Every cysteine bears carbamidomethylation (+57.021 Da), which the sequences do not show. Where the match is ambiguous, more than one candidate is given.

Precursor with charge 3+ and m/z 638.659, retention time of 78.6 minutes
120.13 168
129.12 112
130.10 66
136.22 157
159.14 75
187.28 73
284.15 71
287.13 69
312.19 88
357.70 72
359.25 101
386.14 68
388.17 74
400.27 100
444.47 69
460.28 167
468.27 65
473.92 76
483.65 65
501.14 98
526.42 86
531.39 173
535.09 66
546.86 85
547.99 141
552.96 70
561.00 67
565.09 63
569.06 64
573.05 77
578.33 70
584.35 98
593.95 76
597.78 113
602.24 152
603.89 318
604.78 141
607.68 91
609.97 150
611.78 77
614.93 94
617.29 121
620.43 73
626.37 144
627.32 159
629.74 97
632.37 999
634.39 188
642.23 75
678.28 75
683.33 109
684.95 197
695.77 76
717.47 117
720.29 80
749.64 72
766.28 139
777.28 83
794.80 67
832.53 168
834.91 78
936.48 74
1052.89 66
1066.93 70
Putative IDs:
1. AGASLVTTFYADDAATLAR (0.99)
Modified residues: none
Chemical formula: C84H132N22O29
Calculated monoisotopic mass: 1912.9531 Da
Matched intensity: 36%
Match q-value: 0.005
Protein's organism: Methylorubrum extorquens
Fragment matches: 120.13 imm. F; 129.12 b2; 136.22 imm. Y; 287.13 b4; 359.25 y3; 400.27 b5; 460.28 y4; 531.39 y5; 584.35 y6-H2O; 607.68 y11²⁺; 632.37 parent-H2O³⁺; 683.33 b14-H2O²⁺ or b8-H2O; 717.47 y7; 832.53 y8; 834.91 b17²⁺

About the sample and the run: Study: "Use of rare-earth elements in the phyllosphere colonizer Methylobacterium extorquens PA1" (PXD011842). Sample organism: Methylorubrum extorquens PA1. The protease here was trypsin. The fragmentation method was HCD, and the measurements were made on Orbitrap Fusion. Low-resolution MS/MS; allow 0.5 m/z on fragment masses.